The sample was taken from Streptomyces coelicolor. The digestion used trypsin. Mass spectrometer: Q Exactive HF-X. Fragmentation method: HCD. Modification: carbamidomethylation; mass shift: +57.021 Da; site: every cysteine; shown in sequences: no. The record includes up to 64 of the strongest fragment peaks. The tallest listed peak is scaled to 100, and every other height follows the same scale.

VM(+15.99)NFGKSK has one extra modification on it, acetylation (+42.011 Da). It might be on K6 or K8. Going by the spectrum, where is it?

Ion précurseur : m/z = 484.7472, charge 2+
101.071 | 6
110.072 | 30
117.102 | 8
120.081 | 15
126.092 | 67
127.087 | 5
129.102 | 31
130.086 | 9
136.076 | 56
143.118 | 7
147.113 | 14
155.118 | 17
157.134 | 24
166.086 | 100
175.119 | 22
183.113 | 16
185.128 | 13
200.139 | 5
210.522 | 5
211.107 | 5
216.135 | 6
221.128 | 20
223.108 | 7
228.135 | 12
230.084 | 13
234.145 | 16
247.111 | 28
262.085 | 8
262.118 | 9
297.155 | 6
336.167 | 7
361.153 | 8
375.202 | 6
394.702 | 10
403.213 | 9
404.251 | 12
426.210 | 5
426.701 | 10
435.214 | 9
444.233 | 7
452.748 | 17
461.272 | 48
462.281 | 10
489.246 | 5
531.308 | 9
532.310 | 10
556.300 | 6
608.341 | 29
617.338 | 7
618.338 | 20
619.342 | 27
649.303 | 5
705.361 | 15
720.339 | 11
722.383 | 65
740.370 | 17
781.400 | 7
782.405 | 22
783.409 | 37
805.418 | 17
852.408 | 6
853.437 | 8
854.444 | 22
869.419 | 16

K6 is the modified position, so the peptide reads VM(+15.99)NFGK(+42.01)SK. What is seen for y1 at 147.113 and y2 at 234.145 fits K6 and does not fit K8.

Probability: 99%
Identified fragments: {"imm F": 120.081, "imm K(ac)-NH3": 126.092, "y1-H2O": 129.102, "y1-NH3": 130.086, "imm K(ac)": 143.118, "y1": 147.113, "b2-CH4SO": 183.113, "y2-H2O": 216.135, "y2": 234.145, "b2": 247.111, "b3-CH4SO": 297.155, "b3": 361.153, "FGK(+42.01) internal": 375.202, "y7-CH4SO²⁺": 403.213, "y3": 404.251, "y7-H2O²⁺": 426.210, "y7-NH3²⁺": 426.701, "y7²⁺": 435.214, "parent-CH4SO²⁺": 452.748, "y4": 461.272, "NFGK(+42.01) internal": 489.246, "y5": 608.341, "y6-NH3": 705.361, "y6": 722.383, "y7-CH4SO": 805.418, "y7": 869.419}